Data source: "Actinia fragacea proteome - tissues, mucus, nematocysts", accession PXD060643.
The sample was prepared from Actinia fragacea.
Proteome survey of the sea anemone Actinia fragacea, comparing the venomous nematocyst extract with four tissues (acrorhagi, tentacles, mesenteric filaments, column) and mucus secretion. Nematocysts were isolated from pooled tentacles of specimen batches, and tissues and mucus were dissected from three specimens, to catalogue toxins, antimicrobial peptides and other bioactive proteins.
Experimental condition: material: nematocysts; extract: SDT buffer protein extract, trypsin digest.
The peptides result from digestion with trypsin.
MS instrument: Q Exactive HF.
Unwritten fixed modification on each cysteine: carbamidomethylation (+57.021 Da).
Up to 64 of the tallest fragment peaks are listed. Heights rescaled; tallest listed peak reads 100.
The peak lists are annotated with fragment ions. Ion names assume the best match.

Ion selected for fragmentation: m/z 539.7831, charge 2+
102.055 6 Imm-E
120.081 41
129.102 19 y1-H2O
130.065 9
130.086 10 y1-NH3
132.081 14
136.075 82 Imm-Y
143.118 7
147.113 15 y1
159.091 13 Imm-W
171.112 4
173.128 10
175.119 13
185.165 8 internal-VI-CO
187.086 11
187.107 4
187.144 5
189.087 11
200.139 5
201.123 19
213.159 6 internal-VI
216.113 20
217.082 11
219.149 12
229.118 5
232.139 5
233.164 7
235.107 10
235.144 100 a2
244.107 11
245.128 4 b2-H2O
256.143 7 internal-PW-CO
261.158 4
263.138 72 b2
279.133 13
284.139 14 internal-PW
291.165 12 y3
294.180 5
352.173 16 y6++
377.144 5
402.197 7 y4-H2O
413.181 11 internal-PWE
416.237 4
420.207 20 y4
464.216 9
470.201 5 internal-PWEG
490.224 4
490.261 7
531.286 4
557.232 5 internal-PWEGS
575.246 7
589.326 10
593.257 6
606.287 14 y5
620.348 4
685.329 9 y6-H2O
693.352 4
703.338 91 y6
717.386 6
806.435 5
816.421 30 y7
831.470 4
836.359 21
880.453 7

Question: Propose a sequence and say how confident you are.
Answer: YVIPWEGSK (firm)

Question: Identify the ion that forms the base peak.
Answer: You are looking at a2 at m/z 235.144, which corresponds to the first 2 residues (YV), charge 1+, minus CO.

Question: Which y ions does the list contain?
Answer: y1, y3, y4, y5, y6 and y7.

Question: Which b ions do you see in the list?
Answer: b2.

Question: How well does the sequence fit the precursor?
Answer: Calc. m/z 539.7820, error +2.0 ppm.